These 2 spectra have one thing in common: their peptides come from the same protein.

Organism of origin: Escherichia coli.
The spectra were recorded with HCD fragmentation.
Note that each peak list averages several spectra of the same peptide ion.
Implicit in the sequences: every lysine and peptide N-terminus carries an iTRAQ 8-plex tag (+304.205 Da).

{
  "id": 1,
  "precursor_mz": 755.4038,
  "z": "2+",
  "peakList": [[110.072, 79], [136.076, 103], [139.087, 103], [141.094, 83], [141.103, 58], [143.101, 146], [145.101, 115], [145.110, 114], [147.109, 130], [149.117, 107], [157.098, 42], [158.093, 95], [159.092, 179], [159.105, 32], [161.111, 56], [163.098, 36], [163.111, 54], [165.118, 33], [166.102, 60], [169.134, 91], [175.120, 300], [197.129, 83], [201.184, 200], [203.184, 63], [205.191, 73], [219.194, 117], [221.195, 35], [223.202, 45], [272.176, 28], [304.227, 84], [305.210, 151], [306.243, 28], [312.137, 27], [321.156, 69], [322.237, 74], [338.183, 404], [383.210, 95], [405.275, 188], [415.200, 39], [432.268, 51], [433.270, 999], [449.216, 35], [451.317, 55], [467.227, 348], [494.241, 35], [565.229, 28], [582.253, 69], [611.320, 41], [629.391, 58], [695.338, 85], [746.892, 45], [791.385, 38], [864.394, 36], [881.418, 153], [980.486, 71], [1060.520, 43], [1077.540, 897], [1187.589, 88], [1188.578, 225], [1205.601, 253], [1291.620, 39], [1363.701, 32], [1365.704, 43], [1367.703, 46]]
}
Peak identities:
175.120  y1
338.183  y2
467.227  y3
582.253  y4
695.338  y5
881.418  y6
980.486  y7
1077.540  y8
433.270  b1
629.391  b3
158.093  y1-NH3
321.156  y2-NH3
449.216  y3-H2O
565.229  y4-NH3
864.394  y6-NH3
1060.520  y8-NH3
405.275  a1
746.892  parent-NH3^2+
169.134  int PV-CO
197.129  int PV
383.210  int PVW
415.200  int WLD
611.320  int PVWLD
136.076  Y immonium
159.092  W immonium
305.210  cleaved tag
Possible identities:
1. QPVWLDEYR (confident)

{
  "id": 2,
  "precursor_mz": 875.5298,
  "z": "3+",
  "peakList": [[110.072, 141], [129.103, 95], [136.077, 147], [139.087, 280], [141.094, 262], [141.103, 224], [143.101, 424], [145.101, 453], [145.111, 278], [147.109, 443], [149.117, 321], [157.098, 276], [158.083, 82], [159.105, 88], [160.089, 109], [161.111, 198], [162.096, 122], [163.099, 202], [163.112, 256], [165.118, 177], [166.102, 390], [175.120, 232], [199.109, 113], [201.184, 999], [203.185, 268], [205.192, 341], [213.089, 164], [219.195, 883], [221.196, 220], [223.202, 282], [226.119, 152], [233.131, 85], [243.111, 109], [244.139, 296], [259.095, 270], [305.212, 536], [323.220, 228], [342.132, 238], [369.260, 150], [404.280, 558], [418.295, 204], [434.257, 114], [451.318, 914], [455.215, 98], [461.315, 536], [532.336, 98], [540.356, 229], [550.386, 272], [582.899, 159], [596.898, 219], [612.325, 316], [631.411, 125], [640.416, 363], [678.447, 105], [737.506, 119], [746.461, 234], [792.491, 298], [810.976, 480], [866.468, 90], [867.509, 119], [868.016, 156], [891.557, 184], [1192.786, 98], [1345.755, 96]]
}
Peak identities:
451.318  y1
550.386  y2
678.447  y3
792.491  y4
891.557  y5
1345.755  y9
737.506  b1
369.260  b1^2+
461.315  b3^2+
540.356  b5^2+
1192.786  b6
596.898  b6^2+
640.416  b7^2+
746.461  b9^2+
810.976  b10^2+
867.509  b11^2+
631.411  b7-H2O^2+
342.132  int PDE
455.215  int PDEI
305.212  cleaved tag
868.016  b11^2+ 13C
Possible identities:
1. KALTGLSPDEIVNQVK (confident)

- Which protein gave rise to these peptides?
  NADH-quinone oxidoreductase subunit F (nuoF, P31979).

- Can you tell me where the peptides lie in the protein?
  QPVWLDEYR (22-30), KALTGLSPDEIVNQVK (40-55).

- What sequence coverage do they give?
  The covered part amounts to 25 of 445 residues (6%).